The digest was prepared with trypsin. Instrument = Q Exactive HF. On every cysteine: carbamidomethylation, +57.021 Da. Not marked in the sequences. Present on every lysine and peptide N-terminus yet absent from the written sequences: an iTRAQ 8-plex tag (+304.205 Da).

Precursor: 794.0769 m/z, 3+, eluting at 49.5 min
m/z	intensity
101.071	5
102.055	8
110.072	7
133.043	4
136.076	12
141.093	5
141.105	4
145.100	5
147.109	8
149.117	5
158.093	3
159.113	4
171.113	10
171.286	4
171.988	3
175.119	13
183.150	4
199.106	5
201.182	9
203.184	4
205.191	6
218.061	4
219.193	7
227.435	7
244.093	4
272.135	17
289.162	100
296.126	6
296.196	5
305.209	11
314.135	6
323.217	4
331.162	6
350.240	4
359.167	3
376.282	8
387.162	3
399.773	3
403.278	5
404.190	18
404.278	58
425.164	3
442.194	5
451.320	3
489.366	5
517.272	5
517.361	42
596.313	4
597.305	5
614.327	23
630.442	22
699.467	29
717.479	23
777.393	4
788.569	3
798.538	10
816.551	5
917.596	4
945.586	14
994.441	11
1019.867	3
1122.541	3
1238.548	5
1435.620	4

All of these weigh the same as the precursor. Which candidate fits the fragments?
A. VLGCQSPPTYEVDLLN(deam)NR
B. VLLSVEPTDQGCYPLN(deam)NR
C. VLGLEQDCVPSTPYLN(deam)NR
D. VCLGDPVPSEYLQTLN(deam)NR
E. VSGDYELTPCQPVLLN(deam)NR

B.

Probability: 99%
Fragment ions: 101.071 (Q immonium), 102.055 (E immonium), 133.043 (C(cam) immonium), 136.076 (Y immonium), 158.093 (y1-NH3), 171.113 (int. PT-CO), 175.119 (y1), 199.106 (int. PT), 218.061 (int. GC), 244.093 (int. DQ), 272.135 (y2-NH3), 289.162 (y2), 296.126 (int. PTD-H2O), 314.135 (int. PTD), 376.282 (a1), 387.162 (y3-NH3), 404.190 (y3), 404.278 (b1), 442.194 (int. PTDQ), 489.366 (a2), 517.272 (y4), 517.361 (b2), 597.305 (y5-NH3), 614.327 (y5), 630.442 (b3), 699.467 (b4-H2O), 717.479 (b4), 777.393 (y6), 798.538 (b5-H2O), 816.551 (b5), 917.596 (a6), 945.586 (b6), 994.441 (y8), 1435.620 (y12)